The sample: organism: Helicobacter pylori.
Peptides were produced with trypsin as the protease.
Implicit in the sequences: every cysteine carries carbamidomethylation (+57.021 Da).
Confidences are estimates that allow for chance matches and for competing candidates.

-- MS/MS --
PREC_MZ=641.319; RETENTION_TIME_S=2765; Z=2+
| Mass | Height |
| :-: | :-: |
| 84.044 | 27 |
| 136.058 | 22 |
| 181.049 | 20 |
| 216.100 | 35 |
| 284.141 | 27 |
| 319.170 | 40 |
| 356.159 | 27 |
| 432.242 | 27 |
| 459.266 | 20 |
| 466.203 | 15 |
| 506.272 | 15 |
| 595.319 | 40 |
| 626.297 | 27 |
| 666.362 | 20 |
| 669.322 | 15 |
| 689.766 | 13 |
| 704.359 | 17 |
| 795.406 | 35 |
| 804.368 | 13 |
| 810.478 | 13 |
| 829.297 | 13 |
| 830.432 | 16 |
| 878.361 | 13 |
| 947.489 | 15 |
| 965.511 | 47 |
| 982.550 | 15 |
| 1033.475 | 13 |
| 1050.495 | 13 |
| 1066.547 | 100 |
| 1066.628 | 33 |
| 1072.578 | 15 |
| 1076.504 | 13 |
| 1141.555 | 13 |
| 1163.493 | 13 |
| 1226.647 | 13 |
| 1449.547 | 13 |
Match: SQTGIEAYLDGK
Estimated probability: 90%
Chemical formula: C55H88N14O21; Calculated mass: 1280.6248 Da; Intensity explained: 52%; Cleavages seen: 7 of 11; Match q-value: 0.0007; Taxon: Helicobacter pylori; Observed mass: 1280.623 Da
Fragment ions: imm(E-H2O) (84.04); b2 (216.10); y3 (319.17); b4-H2O (356.16); y4 (432.24); y5 (595.32); y6 (666.36); b7-H2O (669.32); y7 (795.41); y9-H2O (947.49); y9 (965.51); y10 (1066.55)